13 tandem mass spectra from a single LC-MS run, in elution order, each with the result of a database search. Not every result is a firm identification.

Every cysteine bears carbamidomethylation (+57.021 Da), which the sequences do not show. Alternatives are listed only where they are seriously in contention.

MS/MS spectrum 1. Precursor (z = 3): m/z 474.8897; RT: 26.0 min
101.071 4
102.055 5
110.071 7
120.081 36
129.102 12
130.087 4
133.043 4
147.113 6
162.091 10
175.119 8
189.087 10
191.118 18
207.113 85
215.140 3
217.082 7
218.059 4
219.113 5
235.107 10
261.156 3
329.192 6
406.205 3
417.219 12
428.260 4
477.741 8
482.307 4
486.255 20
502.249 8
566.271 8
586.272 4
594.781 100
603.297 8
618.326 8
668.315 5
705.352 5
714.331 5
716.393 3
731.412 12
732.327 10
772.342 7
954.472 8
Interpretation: SFGCPSVRDQNR
Assignment confidence: very high
Competing matches: none close
Fragment ions:
- 175.12: y1 +R
- 417.22: y3 +QN
- 486.26: y8^2
- 566.27: y9^2 +C
- 594.78: y10^2 +G
- 668.32: y11^2 +F
- 235.11: b2 +SF
- 954.47: y8-NH3
- 477.74: y8-NH3^2
- 586.27: y10-NH3^2
- 207.11: a2
- 218.06: internal GC
- 101.07: Q immonium
- 120.08: F immonium
- 133.04: C(cam) immonium

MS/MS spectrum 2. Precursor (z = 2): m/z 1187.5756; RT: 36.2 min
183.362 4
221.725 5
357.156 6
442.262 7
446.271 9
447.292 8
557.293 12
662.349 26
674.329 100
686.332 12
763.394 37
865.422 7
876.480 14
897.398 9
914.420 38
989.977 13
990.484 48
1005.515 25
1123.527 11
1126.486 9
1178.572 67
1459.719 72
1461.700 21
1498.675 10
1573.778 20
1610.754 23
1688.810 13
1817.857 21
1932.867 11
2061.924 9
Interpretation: KAIEDEGGNPDEIEITSEGNKK as its M+1 isotope
Assignment confidence: high
Competing matches: none close
Fragment ions:
- 446.27: y4
- 662.35: y6 +SE
- 763.39: y7 +T
- 876.48: y8 +I
- 1005.52: y9 +E
- 1459.72: y13
- 1573.78: y14 +N
- 442.26: b4
- 557.29: b5 +D
- 686.33: b6 +E
- 914.42: b9 +GGN
- 1126.49: b11 +PD
- 1610.75: b15
- 897.40: b9-NH3
- 1178.57: p-NH3^2

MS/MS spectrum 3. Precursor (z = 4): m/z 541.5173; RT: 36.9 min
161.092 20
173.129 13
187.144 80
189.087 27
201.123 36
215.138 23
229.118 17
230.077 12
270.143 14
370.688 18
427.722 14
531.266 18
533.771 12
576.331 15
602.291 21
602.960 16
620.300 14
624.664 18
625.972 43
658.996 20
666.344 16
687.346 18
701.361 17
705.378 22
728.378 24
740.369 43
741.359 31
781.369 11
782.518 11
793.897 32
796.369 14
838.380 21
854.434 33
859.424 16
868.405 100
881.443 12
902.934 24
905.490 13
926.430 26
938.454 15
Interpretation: STVASMMHRQETVECLRK
Assignment confidence: very high
Competing matches: none close
Fragment ions:
- 576.33: y4
- 705.38: y5 +E
- 905.49: y7 +TV
- 728.38: y11^2
- 793.90: y12^2 +M
- 859.42: y13^2 +M
- 902.93: y14^2 +S
- 602.29: y14^3
- 938.45: y15^2 +A
- 625.97: y15^3
- 659.00: y16^3 +V
- 189.09: b2 +ST
- 270.14: b3-H2O
- 161.09: a2

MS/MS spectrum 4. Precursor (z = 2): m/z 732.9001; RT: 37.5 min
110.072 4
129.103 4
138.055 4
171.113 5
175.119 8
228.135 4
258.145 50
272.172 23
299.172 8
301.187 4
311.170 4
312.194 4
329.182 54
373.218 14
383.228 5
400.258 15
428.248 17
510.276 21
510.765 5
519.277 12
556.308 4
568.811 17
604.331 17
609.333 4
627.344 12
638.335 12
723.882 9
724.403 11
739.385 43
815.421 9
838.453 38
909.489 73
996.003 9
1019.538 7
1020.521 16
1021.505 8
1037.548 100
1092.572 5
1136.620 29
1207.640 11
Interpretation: SGLAVQAVTQHTPR
Assignment confidence: very high
Competing matches: none close
Fragment ions:
- 175.12: y1 +R
- 272.17: y2 +P
- 373.22: y3 +T
- 510.28: y4 +H
- 638.34: y5 +Q
- 739.39: y6 +T
- 838.45: y7 +V
- 909.49: y8 +A
- 1037.55: y9 +Q
- 519.28: y9^2
- 1136.62: y10 +V
- 568.81: y10^2
- 1207.64: y11 +A
- 604.33: y11^2
- 258.15: b3 +SGL
- 329.18: b4 +A
- 428.25: b5 +V
- 556.31: b6 +Q
- 627.34: b7 +A
- 1092.57: b11
- 1019.54: y9-H2O
- 1020.52: y9-NH3
- 510.77: y9-NH3^2
- 311.17: b4-H2O
- 609.33: b7-H2O
- 301.19: a4
- 400.26: a5
- 171.11: internal GL
- 228.14: internal VQ
- 299.17: internal AVQ
- 110.07: H immonium

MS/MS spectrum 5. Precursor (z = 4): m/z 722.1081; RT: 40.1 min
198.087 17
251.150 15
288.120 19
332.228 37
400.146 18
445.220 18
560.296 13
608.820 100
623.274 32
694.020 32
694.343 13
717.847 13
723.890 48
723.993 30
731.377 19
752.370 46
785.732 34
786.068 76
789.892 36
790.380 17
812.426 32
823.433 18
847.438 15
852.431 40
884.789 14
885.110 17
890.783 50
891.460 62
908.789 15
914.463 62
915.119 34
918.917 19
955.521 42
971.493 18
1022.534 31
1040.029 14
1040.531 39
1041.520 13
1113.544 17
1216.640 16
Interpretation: (+43.01)-TADSLYLHTMERPHLHQHVEDGKK
Assignment confidence: high
Competing matches: none close
Fragment ions:
- 332.23: y3 +GKK
- 812.43: y7
- 971.49: y16^2
- 1040.03: y17^2 +H
- 731.38: y18^3 +L
- 785.73: y19^3 +Y
- 823.43: y20^3 +L
- 852.43: y21^3 +S
- 890.78: y22^3 +D
- 914.46: y23^3 +A
- 198.09: b2-H2O
- 400.15: b4-H2O
- 717.85: p-NH3^4
- 786.07: y19^3 isotope

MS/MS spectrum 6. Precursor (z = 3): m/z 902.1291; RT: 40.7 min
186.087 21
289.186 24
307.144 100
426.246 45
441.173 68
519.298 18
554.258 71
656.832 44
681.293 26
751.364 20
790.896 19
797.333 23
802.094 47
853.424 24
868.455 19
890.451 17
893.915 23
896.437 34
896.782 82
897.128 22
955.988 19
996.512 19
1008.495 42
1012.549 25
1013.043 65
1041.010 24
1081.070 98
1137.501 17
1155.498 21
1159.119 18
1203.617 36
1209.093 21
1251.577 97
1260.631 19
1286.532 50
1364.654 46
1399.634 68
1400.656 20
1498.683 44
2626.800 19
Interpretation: NADSGVHLNRLQFQQQQNSIHAAK
Assignment confidence: high
Competing matches: none close
Fragment ions:
- 289.19: y3 +AAK
- 426.25: y4 +H
- 868.46: y8
- 996.51: y9 +Q
- 955.99: y16^2
- 1012.55: y17^2 +L
- 1081.07: y18^2 +H
- 1159.12: y20^2 +GV
- 802.09: y21^3 +S
- 186.09: b2 +NA
- 681.29: b7
- 790.90: b14^2
- 890.45: y15-NH3^2
- 896.44: p-NH3^3

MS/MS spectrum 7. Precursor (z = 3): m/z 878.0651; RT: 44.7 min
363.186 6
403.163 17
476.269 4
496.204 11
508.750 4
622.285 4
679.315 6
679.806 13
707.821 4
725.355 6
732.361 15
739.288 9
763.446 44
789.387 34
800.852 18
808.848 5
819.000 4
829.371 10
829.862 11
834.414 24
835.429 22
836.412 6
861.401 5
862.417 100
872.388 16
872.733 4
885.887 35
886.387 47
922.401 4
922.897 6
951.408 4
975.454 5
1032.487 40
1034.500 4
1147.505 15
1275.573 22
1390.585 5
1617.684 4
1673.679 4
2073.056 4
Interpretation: (-17.03)-QREGLASHPGPEDGADGWGPSTNSAR
Assignment confidence: high
Competing matches: none close
Fragment ions:
- 732.36: y7
- 789.39: y8 +G
- 975.45: y9 +W
- 1032.49: y10 +G
- 1147.51: y11 +D
- 1275.57: y13 +GA
- 1390.59: y14 +D
- 808.85: y16^2 +PE
- 885.89: y18^2 +PG
- 725.36: b7
- 363.19: b7^2
- 862.42: b8 +H
- 508.75: b10^2 +PG
- 679.32: b13^2 +PED
- 707.82: b14^2 +G
- 800.85: b16^2 +AD
- 829.37: b17^2 +G
- 922.40: b18^2 +W
- 872.39: p-NH3^3
- 496.20: internal PGPED
- 886.39: y18^2 isotope
- 922.90: b18^2 isotope

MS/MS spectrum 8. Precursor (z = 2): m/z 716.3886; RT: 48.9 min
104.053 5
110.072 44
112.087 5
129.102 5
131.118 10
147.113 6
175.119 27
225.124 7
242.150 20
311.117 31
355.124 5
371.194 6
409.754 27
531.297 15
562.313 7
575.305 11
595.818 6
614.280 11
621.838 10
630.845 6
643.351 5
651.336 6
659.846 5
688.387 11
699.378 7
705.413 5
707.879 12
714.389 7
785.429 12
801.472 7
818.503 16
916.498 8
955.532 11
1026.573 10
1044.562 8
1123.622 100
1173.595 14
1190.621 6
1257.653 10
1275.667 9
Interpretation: IQEQDIINFRR
Assignment confidence: very high
Competing matches: none close
Fragment ions:
- 175.12: y1 +R
- 705.41: y5
- 818.50: y6 +I
- 409.75: y6^2
- 531.30: y8^2 +QD
- 1190.62: y9 +E
- 595.82: y9^2
- 659.85: y10^2 +Q
- 242.15: b2 +IQ
- 371.19: b3 +E
- 614.28: b5 +QD
- 1257.65: b10
- 575.31: y4-NH3
- 688.39: y5-NH3
- 801.47: y6-NH3
- 916.50: y7-NH3
- 1044.56: y8-NH3
- 1173.60: y9-NH3
- 651.34: y10-NH3^2
- 225.12: b2-NH3
- 707.88: p-NH3^2
- 112.09: R-NH3 immonium

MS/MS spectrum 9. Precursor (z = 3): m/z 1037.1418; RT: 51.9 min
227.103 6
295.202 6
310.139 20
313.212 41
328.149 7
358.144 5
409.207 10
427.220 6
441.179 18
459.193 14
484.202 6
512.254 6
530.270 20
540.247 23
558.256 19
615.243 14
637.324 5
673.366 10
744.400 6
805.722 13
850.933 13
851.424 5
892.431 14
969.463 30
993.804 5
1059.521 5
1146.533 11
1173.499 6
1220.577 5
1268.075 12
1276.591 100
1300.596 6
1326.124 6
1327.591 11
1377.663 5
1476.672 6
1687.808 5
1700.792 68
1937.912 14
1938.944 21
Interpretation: MPETVPQEEMPGPPLNSESGEEAPTGRDK
Assignment confidence: high
Competing matches: none close
Fragment ions:
- 673.37: y6
- 744.40: y7 +A
- 1059.52: y10 +GEE
- 1146.53: y11 +S
- 1476.67: y14 +NSE
- 892.43: y17^2 +PPL
- 1937.91: y19 +PG
- 969.46: y19^2
- 1276.59: y24^2
- 1326.12: y25^2 +V
- 358.14: b3 +MPE
- 459.19: b4 +T
- 558.26: b5 +V
- 1268.08: y24-NH3^2
- 441.18: b4-H2O
- 540.25: b5-H2O
- 530.27: a5
- 227.10: internal PE
- 310.14: internal PET-H2O
- 328.15: internal PET
- 427.22: internal PETV
- 615.24: internal PQEEM

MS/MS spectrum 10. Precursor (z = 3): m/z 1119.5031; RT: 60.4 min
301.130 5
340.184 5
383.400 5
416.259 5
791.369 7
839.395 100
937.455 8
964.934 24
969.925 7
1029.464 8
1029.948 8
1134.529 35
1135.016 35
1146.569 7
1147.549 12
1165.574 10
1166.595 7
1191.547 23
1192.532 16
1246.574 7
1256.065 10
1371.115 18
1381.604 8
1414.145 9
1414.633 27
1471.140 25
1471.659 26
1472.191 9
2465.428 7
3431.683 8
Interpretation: DIWNSTEQ(+0.98)NPLETSRSGCDEVSSTSEIGTR
Assignment confidence: high
Competing matches: DIWNSTEQN(+0.98)PLETSRSGCDEVSSTSEIGTR, very low
The doubt is over which residue is modified.
Fragment ions (first sequence):
- 937.46: y9
- 1165.57: y11 +EV
- 964.93: y18^2
- 1029.46: y19^2 +E
- 1134.53: y21^2 +PL
- 1191.55: y22^2 +N
- 1256.07: y23^2 +Q(+0.98)
- 1371.12: y25^2 +TE
- 1414.63: y26^2 +S
- 1471.66: y27^2 +N
- 1147.55: y11-H2O
- 1029.95: b18-H2O^2
- 301.13: internal WN

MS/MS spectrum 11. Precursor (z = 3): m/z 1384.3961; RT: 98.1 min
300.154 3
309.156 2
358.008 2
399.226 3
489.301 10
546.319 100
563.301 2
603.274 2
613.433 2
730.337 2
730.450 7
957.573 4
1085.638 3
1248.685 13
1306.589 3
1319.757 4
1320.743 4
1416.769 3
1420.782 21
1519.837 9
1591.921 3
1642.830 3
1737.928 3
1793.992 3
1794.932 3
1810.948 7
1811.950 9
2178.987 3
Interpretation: AVEVIQLNGPGVHTFTFPQTEFFAVTAYQNIQITQLK as its M+1 isotope
Assignment confidence: moderate
Competing matches: AVEVIQLN(+0.98)GPGVHTFTFPQTEFFAVTAYQNIQITQLK, very low; AVEVIQLNGPGVHTFTFPQ(+0.98)TEFFAVTAYQNIQITQLK, very low
Fragment ions (first sequence):
- 489.30: y4
- 730.45: y6 +QI
- 957.57: y8 +NI
- 1085.64: y9 +Q
- 1248.69: y10 +Y
- 1319.76: y11 +A
- 1420.78: y12 +T
- 1519.84: y13 +V
- 1737.93: y15 +FA
- 300.15: b3 +AVE
- 399.23: b4 +V
- 1810.95: b17
- 603.27: internal PQTEF
- 1811.95: b17 isotope

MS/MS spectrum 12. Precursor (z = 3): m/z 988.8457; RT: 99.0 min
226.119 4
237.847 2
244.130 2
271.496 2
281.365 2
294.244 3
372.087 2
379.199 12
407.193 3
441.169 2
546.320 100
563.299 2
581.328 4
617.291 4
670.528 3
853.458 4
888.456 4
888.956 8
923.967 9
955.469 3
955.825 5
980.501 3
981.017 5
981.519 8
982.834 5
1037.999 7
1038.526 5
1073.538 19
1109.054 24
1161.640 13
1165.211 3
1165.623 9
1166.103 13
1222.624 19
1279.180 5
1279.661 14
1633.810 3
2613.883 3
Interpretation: VSGYLNLAADLAHNFTDGLAIGASFRGGR as its M+1 isotope
Assignment confidence: high
Competing matches: none close
Fragment ions:
- 1161.64: y12
- 581.33: y12^2
- 888.46: y17^2
- 923.97: y18^2 +A
- 980.50: y19^2 +L
- 1073.54: y21^2 +AD
- 1109.05: y22^2 +A
- 1165.62: y23^2 +L
- 1222.62: y24^2 +N
- 1279.18: y25^2 +L
- 244.13: b3 +VSG
- 407.19: b4 +Y
- 226.12: b3-H2O
- 617.29: b6-NH3
- 379.20: a4
- 982.83: p-NH3^3
- 888.96: y17^2 isotope

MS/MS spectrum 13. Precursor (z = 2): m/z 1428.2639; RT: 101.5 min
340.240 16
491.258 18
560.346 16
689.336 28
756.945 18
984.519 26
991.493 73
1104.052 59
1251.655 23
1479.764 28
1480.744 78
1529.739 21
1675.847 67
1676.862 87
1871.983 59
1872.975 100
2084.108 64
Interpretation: VPVPFSM(+15.99)PIPVPVPMFLPTTLESTDK
Assignment confidence: low
Competing matches: none close
Fragment ions:
- 991.49: y9
- 1251.66: y11 +FL
- 1479.76: y13 +PM
- 1675.85: y15 +PV
- 1871.98: y17 +PV
- 984.52: b9
- 689.34: internal PFSM(+15.99)PI
- 1676.86: y15 isotope
- 1872.98: y17 isotope

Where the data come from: Organism of origin: Homo sapiens. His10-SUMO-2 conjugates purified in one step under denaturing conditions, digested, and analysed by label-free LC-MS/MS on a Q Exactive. Sample details: strain: U2OS; treatment: hydroxyurea; time: 24 h; extract: His10-SUMO-2 conjugate purification (denaturing). Digest: trypsin. Peptides were fragmented with HCD.